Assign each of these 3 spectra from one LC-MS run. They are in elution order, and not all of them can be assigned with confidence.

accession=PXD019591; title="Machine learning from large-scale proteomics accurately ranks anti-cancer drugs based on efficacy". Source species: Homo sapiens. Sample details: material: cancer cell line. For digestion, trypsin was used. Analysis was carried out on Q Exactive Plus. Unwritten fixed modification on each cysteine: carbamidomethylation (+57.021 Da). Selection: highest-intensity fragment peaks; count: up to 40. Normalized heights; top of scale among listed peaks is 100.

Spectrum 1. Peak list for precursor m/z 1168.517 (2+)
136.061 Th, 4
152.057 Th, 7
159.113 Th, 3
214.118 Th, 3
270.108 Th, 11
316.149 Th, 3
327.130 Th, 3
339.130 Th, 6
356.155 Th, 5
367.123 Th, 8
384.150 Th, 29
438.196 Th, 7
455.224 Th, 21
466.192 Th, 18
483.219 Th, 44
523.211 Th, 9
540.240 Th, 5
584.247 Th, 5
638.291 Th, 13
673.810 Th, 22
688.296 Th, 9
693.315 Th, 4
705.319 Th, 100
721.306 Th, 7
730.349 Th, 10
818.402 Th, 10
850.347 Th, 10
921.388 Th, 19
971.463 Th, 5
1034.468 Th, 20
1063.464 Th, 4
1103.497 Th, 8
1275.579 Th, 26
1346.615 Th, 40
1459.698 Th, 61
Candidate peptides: no reliable match

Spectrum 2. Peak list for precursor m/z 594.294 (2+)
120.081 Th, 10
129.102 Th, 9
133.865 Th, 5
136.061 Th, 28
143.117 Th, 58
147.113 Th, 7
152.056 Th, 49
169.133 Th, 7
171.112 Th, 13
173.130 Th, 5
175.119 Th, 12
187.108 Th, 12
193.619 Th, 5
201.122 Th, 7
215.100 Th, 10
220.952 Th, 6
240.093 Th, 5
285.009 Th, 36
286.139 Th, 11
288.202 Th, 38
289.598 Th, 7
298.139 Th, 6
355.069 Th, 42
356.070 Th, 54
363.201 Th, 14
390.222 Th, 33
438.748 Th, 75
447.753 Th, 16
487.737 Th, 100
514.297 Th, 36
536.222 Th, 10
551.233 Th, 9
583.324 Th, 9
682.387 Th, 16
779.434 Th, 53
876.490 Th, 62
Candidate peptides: no peptide assigned

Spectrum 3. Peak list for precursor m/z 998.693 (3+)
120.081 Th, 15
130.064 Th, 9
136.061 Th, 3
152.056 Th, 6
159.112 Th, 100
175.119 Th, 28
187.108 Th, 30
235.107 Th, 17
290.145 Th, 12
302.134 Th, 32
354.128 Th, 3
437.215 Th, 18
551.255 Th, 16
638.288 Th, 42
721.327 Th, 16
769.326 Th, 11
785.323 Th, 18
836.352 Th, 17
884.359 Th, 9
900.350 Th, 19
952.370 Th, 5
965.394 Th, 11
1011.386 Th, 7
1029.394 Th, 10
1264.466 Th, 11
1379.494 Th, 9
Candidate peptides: no confident match